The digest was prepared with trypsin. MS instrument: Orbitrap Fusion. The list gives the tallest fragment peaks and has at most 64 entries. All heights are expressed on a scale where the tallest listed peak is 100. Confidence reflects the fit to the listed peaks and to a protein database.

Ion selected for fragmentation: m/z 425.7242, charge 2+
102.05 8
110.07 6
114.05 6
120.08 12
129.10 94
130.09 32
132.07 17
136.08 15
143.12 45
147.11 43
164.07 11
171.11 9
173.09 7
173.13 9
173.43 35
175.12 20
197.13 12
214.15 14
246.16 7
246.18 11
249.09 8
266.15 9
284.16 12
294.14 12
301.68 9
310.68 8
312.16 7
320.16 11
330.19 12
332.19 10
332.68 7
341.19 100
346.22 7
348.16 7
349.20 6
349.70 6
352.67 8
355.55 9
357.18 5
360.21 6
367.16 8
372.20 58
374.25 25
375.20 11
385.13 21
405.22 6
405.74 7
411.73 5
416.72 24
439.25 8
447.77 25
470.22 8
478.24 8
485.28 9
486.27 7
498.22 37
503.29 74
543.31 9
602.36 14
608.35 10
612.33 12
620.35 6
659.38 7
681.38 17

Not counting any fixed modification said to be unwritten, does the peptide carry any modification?
Reportable modification: yes; formylation on the N-terminus.

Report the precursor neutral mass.
849.434 Da, calculated as (m/z − 1.00728) × 2.

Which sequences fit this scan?
[+27.9949]-YGVEARK (very likely, 90%)

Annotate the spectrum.
147.11,y1
374.25,y3
503.29,y4
602.36,y5
301.68,y5^2
659.38,y6
330.19,y6^2
249.09,b2
348.16,b3
352.67,b6^2
129.10,y1-H2O
130.09,y1-NH3
485.28,y4-H2O
486.27,y4-NH3
164.07,a1
320.16,a3
416.72,precursor-H2O^2
102.05,immonium E
136.08,immonium Y

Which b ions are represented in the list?
b2, b3 and b6.